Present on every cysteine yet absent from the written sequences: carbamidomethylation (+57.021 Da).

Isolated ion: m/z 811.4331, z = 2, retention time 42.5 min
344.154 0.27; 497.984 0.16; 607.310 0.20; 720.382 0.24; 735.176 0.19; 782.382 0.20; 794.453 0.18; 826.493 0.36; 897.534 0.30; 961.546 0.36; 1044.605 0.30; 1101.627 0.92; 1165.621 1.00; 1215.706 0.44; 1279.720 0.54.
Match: SAGQLGFAGILVWM[Oxidation]R (fairly high)
Mods: oxidation on M14 | Molecular formula: C74H116N20O19S | Monoisotopic mass: 1620.8446 Da | Explained intensity: 70% | Cleavages seen: 5 of 14 | Order not fixed by the main ion series: S1-Q4, G6-F7, A8-I10, V12-R15
Marked peaks: 344.15 b4, 607.31 y4, 720.38 y5, 826.49 y7-CH4SO, 897.53 y8-CH4SO, 961.55 y8, 1044.61 y9-CH4SO, 1101.63 y10-CH4SO, 1165.62 y10

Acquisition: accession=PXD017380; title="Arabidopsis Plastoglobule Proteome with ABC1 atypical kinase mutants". This sample is of Arabidopsis thaliana origin. Experimental condition: strain: Col-0; time: 2.5 weeks growth; medium: soil, 16 hour photoperiod. Digestion enzyme: trypsin. Instrument: Q Exactive.